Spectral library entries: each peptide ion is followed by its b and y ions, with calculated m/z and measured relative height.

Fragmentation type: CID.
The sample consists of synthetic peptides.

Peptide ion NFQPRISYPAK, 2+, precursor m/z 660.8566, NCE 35
218.150 <2> [y2]
262.119 <4> [b2]
283.153 <1> [y5++]
315.203 <34> [y3]
322.169 <1> [b5++]
390.177 <10> [b3]
417.745 <1> [y7++]
422.227 <1> [b7++]
466.272 <4> [y8++]
478.266 <9> [y4]
487.230 <1> [b4]
503.759 <3> [b8++]
530.301 <18> [y9++]
552.285 <4> [b9++]
565.298 <6> [y5]
587.804 <2> [b10++]
603.835 <16> [y10++]
643.331 <17> [b5]
678.382 <2> [y6]
756.415 <6> [b6]
834.483 <2> [y7]
843.447 <15> [b7]
931.536 <72> [y8]
1006.510 <100> [b8]
1059.595 <13> [y9]
1103.563 <1> [b9]
1174.600 <39> [b10]
1206.663 <1> [y10]

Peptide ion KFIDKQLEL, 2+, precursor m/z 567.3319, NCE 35
252.644 <1> [b4++]
261.145 <11> [y2]
276.171 <14> [b2]
373.208 <2> [y6++]
374.229 <5> [y3]
389.255 <20> [b3]
429.750 <4> [y7++]
437.263 <18> [b7++]
501.785 <100> [b8++]
502.287 <100> [y4]
503.284 <2> [y8++]
504.282 <44> [b4]
630.382 <25> [y5]
632.377 <16> [b5]
745.409 <35> [y6]
760.435 <9> [b6]
858.493 <58> [y7]
873.519 <43> [b7]
1002.562 <7> [b8]
1005.562 <87> [y8]

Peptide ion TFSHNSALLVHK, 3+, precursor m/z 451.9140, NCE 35
147.113 <1> [y1]
192.124 <1> [y3++]
237.111 <2> [b4++]
249.123 <11> [b2]
284.172 <2> [y2]
294.132 <1> [b5++]
305.208 <5> [y5++]
336.155 <1> [b3]
337.648 <3> [b6++]
340.726 <1> [y6++]
373.167 <3> [b7++]
383.240 <10> [y3]
384.242 <3> [y7++]
429.709 <5> [b8++]
441.264 <3> [y8++]
473.214 <1> [b4]
486.251 <2> [b9++]
496.324 <15> [y4]
535.785 <2> [b10++]
553.309 <100> [y10++]
587.257 <1> [b5]
604.315 <6> [b11++]
609.408 <12> [y5]
626.844 <11> [y11++]
674.289 <1> [b6]
680.445 <1> [y6]
745.326 <5> [b7]
767.477 <1> [y7]
858.410 <3> [b8]
881.520 <1> [y8]
971.495 <1> [b9]
1070.563 <1> [b10]

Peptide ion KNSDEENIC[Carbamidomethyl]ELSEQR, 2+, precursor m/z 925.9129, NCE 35
303.178 <45> [y2]
330.177 <1> [b3]
409.170 <2> [b7++]
432.220 <14> [y3]
445.204 <31> [b4]
461.208 <1> [y7++]
517.750 <2> [y8++]
519.252 <78> [y4]
574.247 <10> [b5]
610.248 <2> [b10++]
632.336 <84> [y5]
639.293 <6> [y10++]
666.790 <1> [b11++]
703.289 <23> [b6]
710.306 <2> [b12++]
761.328 <51> [y12++]
761.379 <51> [y6]
804.844 <2> [y13++]
817.332 <13> [b7]
838.857 <1> [b14++]
861.865 <13> [y14++]
921.409 <15> [y7]
930.416 <4> [b8]
1034.494 <50> [y8]
1090.447 <12> [b9]
1148.536 <100> [y9]
1219.490 <28> [b10]
1277.579 <60> [y10]
1332.574 <38> [b11]
1406.622 <96> [y11]
1419.606 <7> [b12]
1521.649 <22> [y12]
1548.648 <25> [b13]
1608.681 <38> [y13]
1676.707 <9> [b14]
1722.724 <31> [y14]

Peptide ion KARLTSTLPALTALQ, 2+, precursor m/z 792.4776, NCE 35
260.160 <4> [y2]
331.198 <1> [y3]
356.240 <1> [b3]
432.245 <3> [y4]
436.272 <2> [b8++]
469.325 <1> [b4]
520.317 <3> [b10++]
545.329 <2> [y5]
570.372 <3> [b5]
576.859 <5> [b11++]
616.366 <1> [y6]
627.382 <11> [b12++]
657.404 <1> [b6]
662.901 <45> [b13++]
692.912 <1> [y13++]
713.419 <32> [y7]
719.443 <100> [b14++]
728.430 <3> [y14++]
758.452 <3> [b7]
826.503 <4> [y8]
871.536 <47> [b8]
927.551 <2> [y9]
968.589 <3> [b9]
1014.583 <1> [y10]
1039.626 <8> [b10]
1115.631 <2> [y11]
1152.710 <16> [b11]
1228.715 <1> [y12]
1253.758 <4> [b12]
1324.795 <8> [b13]
1384.816 <1> [y13]
1437.879 <7> [b14]
1455.853 <1> [y14]

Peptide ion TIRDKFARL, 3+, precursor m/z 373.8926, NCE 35
132.102 <7> [y1]
180.124 <1> [y3++]
186.124 <1> [b3++]
215.139 <6> [b2]
243.637 <5> [b4++]
253.658 <35> [y4++]
288.203 <5> [y2]
307.685 <17> [b5++]
317.705 <26> [y5++]
359.240 <100> [y3]
375.219 <1> [y6++]
381.219 <13> [b6++]
416.737 <1> [b7++]
453.269 <71> [y7++]
486.267 <40> [b4]
494.788 <20> [b8++]
506.309 <60> [y4]
509.811 <17> [y8++]
614.362 <25> [b5]
634.404 <3> [y5]
749.430 <1> [y6]
832.468 <1> [b7]

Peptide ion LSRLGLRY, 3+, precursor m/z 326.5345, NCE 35
179.116 <1> [b3++]
182.081 <1> [y1]
201.123 <1> [b2]
226.137 <1> [y3++]
235.658 <1> [b4++]
264.169 <1> [b5++]
311.190 <1> [y5++]
320.711 <2> [b6++]
338.182 <1> [y2]
357.224 <1> [b3]
389.240 <6> [y6++]
398.761 <1> [b7++]
432.756 <100> [y7++]
451.266 <1> [y3]
470.309 <1> [b4]
508.288 <1> [y4]
527.330 <1> [b5]
621.372 <1> [y5]
640.414 <1> [b6]

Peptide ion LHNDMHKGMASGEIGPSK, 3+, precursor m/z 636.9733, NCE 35
183.100 <1> [b3++]
234.145 <8> [y2]
251.150 <22> [b2]
251.155 <22> [y5++]
306.134 <1> [b5++]
331.198 <4> [y3]
344.187 <1> [y7++]
365.193 <4> [b3]
388.219 <9> [y4]
423.222 <1> [y9++]
438.711 <16> [b7++]
467.222 <5> [b8++]
480.220 <8> [b4]
488.742 <5> [y10++]
501.303 <11> [y5]
517.253 <3> [y11++]
532.742 <14> [b9++]
568.260 <19> [b10++]
581.300 <25> [y12++]
611.261 <15> [b5]
630.346 <6> [y6]
640.287 <1> [b12++]
649.830 <5> [y13++]
687.367 <10> [y7]
704.808 <15> [b13++]
715.350 <19> [y14++]
748.320 <15> [b6]
761.350 <6> [b14++]
772.863 <7> [y15++]
774.399 <20> [y8]
789.861 <4> [b15++]
829.885 <100> [y16++]
838.388 <3> [b16++]
845.436 <17> [y9]
876.414 <3> [b7]
881.904 <8> [b17++]
898.414 <5> [y17++]
933.436 <2> [b8]
976.477 <5> [y10]
1033.498 <25> [y11]
1064.476 <1> [b9]
1135.514 <1> [b10]
1161.593 <1> [y12]
1298.652 <1> [y13]

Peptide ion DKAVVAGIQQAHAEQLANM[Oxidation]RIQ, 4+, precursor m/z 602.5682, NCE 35
244.129 <1> [b2]
257.155 <1> [b5++]
260.160 <2> [y2]
282.152 <1> [y4++]
292.674 <1> [b6++]
315.166 <1> [b3]
321.184 <1> [b7++]
339.174 <8> [y5++]
374.692 <6> [y6++]
377.727 <2> [b8++]
414.235 <2> [b4]
416.262 <5> [y3]
430.570 <1> [b13+++]
431.234 <4> [y7++]
441.756 <2> [b9++]
442.891 <1> [y11+++]
466.570 <1> [y12+++]
473.584 <2> [b14+++]
505.785 <3> [b10++]
509.256 <1> [y13+++]
513.303 <2> [b5]
516.271 <24> [b15+++]
541.304 <2> [b11++]
551.942 <2> [y14+++]
559.785 <14> [y9++]
563.297 <8> [y4]
577.644 <26> [b17+++]
589.637 <4> [y15+++]
595.303 <1> [y10++]
609.833 <1> [b12++]
615.659 <1> [b18+++]
632.323 <1> [y17+++]
641.362 <4> [b7]
645.352 <2> [b13++]
663.833 <1> [y11++]
664.670 <17> [b19+++]
677.340 <57> [y5]
699.351 <2> [y12++]
709.873 <9> [b14++]
716.704 <20> [b20+++]
722.048 <2> [y20+++]
748.377 <18> [y6]
754.399 <100> [b21+++]
754.446 <100> [b8]
763.381 <3> [y13++]
764.746 <2> [y21+++]
773.902 <94> [b15++]
827.410 <3> [y14++]
830.444 <68> [b16++]
861.461 <2> [y7]
865.963 <18> [b17++]
882.504 <1> [b9]
912.463 <1> [y16++]
922.984 <2> [b18++]
947.981 <1> [y17++]
989.520 <1> [y8]
996.502 <1> [b19++]
997.515 <1> [y18++]
1010.563 <1> [b10]
1047.050 <1> [y19++]
1074.553 <1> [b20++]
1081.600 <1> [b11]
1082.568 <1> [y20++]
1189.599 <1> [y10]
1218.659 <1> [b12]
1418.739 <1> [b14]

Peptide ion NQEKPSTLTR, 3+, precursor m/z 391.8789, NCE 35
175.119 <8> [y1]
195.129 <3> [y3++]
243.109 <17> [b2]
276.167 <11> [y2]
289.169 <1> [y5++]
299.153 <1> [b5++]
337.695 <4> [y6++]
342.669 <2> [b6++]
372.151 <21> [b3]
389.251 <1> [y3]
401.743 <12> [y7++]
449.735 <10> [b8++]
466.264 <100> [y8++]
490.298 <6> [y4]
500.246 <6> [b4]
500.259 <6> [b9++]
530.293 <15> [y9++]
577.330 <1> [y5]
597.299 <1> [b5]
674.383 <6> [y6]
684.331 <3> [b6]
785.379 <1> [b7]
898.463 <1> [b8]